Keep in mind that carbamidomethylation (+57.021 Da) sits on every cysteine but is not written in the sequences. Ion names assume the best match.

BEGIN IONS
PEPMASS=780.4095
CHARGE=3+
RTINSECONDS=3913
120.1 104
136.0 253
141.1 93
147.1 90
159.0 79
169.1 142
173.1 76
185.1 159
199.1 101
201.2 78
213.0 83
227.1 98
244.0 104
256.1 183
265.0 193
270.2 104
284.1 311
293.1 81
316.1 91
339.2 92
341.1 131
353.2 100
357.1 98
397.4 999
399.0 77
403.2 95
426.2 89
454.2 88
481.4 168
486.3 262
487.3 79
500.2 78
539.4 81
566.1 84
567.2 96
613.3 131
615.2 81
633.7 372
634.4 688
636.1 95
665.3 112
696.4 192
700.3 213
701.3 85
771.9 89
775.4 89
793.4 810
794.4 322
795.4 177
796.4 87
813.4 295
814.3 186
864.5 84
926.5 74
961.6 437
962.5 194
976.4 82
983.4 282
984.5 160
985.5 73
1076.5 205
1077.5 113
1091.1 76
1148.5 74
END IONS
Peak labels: y7(2+) (397.4), y7 (793.4), y9 (961.6), y7 iso1 (794.4), b7 (813.4), y4 (486.3), imm. Y (136.0), b6 (700.3), y10 (1076.5), y9 iso1 (962.5), y6 (696.4), b7 iso1 (814.3), y9(2+) (481.4), b5 (613.3), y10 iso1 (1077.5), b2 (244.0), b3 (357.1), b3-H2O (339.2), y1 (147.1), b6 iso1 (701.3), y8 (864.5), b8 (976.4), y4 iso1 (487.3)
Suggested sequence: ENLQQSLYSSIDPAPPLPLEK - 99%
Mods: none
Elemental formula: C105H167N25O35
Matched intensity: 50%
Bond coverage: 13 of 20
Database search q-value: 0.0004
Source protein: Deoxyhypusine hydroxylase (LIA1, P47120)
Location: 164-184
Taxon: Saccharomyces cerevisiae
Observed mass: 2338.207 Da

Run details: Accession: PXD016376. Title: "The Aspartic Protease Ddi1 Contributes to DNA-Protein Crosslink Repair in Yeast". Derived from Saccharomyces cerevisiae. Experimental condition: material: chromatin fraction. enzyme=trypsin. Fragmentation was carried out by HCD, with Orbitrap Fusion as the instrument. Fragments were measured at unit resolution, so match them within 0.5 m/z.